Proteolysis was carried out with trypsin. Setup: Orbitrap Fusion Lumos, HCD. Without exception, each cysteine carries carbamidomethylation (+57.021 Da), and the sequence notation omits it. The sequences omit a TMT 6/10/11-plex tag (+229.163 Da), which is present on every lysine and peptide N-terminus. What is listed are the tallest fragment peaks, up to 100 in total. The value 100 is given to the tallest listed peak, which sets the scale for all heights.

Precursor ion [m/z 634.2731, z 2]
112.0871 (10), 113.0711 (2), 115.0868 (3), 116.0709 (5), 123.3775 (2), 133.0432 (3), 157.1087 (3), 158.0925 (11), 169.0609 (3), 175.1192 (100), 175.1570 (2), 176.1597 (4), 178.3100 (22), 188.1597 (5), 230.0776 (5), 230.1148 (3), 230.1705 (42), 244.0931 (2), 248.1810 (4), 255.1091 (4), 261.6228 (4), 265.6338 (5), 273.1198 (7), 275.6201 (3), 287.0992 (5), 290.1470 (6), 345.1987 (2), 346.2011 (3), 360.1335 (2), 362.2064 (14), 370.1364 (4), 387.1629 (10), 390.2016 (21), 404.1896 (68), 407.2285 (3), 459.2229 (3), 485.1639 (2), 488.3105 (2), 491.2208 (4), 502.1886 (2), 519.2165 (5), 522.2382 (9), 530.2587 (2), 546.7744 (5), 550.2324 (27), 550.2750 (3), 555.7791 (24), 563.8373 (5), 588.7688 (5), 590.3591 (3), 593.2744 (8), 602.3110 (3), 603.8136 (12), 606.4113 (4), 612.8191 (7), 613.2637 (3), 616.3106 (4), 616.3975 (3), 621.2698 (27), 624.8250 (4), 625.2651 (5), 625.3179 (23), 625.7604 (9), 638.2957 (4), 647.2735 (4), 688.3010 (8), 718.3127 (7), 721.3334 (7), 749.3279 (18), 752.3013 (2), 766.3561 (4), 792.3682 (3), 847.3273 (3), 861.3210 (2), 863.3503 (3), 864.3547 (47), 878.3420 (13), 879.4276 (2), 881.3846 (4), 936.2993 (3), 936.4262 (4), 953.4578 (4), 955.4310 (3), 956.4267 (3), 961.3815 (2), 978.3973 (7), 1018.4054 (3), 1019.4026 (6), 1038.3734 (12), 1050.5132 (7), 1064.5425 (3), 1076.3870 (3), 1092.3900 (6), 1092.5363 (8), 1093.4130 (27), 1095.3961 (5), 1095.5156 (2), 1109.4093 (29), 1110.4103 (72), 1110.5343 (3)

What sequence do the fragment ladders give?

The precursor has m/z 634.2731 and charge 2+, which gives a neutral mass of 1266.532 Da.

From a start of water plus a proton (19.018), the y ions read from the C-terminal end:
y1 175.1192: +156.1014 = R
y2 290.1470: +115.0278 = D
y3 404.1896: +114.0426 = N
y4 519.2165: +115.0269 = D
y5 647.2735: +128.0570 = Q
y6 718.3127: +71.0392 = A
y7 878.3420: +160.0293 = C(+57.02)
Last y -> MH+ (whole peptide): 389.20 = C(+57.02) with the terminal +229.16

b series | from N-terminus | start H+ (1.007):
b1 390.2016: +389.1943 = C(+57.02) with the terminal +229.16
b2 550.2324: +160.0308 = C(+57.02)
b3 621.2698: +71.0374 = A
b4 749.3279: +128.0581 = Q
b5 864.3547: +115.0268 = D
b6 978.3973: +114.0426 = N
From: last b ion; to: whole peptide (MH+ - H2O); difference: 271.13 = possibly D + R (order not shown)

Matched peptide: CCAQDNDR. Calculated mass: 1266.528 Da.

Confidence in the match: 99%
What each peak is: 112.0871 (imm. R-NH3), 133.0432 (imm. C(cam)), 157.1087 (y1-H2O), 158.0925 (y1-NH3), 175.1192 (y1), 230.0776 (internal DN), 230.1705 (whole tag), 244.0931 (internal QD), 273.1198 (y2-NH3), 290.1470 (y2), 360.1335 (internal CAQ), 362.2064 (a1), 387.1629 (y3-NH3), 390.2016 (b1), 404.1896 (y3), 502.1886 (y4-NH3), 519.2165 (y4), 522.2382 (a2), 550.2324 (b2), 593.2744 (a3), 621.2698 (b3), 625.2651 (parent-H2O++), 625.7604 (parent-NH3++), 647.2735 (y5), 718.3127 (y6), 721.3334 (a4), 749.3279 (b4), 847.3273 (b5-NH3), 861.3210 (y7-NH3), 864.3547 (b5), 878.3420 (y7), 978.3973 (b6)